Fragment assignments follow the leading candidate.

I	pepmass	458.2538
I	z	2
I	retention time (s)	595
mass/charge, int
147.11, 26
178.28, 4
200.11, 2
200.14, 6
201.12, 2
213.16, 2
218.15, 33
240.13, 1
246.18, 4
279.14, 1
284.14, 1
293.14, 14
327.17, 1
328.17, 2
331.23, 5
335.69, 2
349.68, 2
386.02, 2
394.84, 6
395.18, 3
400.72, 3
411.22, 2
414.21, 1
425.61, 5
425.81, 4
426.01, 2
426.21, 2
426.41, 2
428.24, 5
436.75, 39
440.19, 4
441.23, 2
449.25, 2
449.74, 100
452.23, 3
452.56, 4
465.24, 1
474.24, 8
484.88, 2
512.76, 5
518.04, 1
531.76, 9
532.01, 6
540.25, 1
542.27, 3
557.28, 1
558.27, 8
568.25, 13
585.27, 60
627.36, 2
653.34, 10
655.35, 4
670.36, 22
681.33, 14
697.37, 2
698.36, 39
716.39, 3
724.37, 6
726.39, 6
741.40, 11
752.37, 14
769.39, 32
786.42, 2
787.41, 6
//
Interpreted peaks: 147.11 = y1 +K; 218.15 = y2 +A; 331.23 = y3 +I; 716.39 = y6 +QEQ; 200.11 = b1 +[Carbamyl]-R; 328.17 = b2 +Q; 585.27 = b4 +EQ; 293.14 = b4(2+); 698.36 = b5 +I; 349.68 = b5(2+); 769.39 = b6 +A; 200.14 = y2-H2O; 201.12 = y2-NH3; 440.19 = b3-NH3; 568.25 = b4-NH3; 284.14 = b4-H2O(2+); 681.33 = b5-NH3; 752.37 = b6-NH3; 557.28 = a4; 670.36 = a5; 741.40 = a6; 449.25 = precursor-H2O(2+); 449.74 = precursor-NH3(2+)
Plausible peptides:
1. [Carbamyl]-RQEQIAK 90%
Modified residues: carbamylation on the N-terminus; Molecular formula: C37H66N14O13; Theoretical neutral mass: 914.4934 Da; Share of listed intensity explained: 69%; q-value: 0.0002; Order not fixed by the main ion series: E3-Q4

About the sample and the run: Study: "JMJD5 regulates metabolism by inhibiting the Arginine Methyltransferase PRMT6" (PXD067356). Species listed for the study: Homo sapiens and Mus musculus. Sample details: genotype: JMJD5 wild type. Peptides were produced with trypsin as the protease. Fragmentation was carried out by HCD, with Orbitrap Fusion Lumos as the instrument.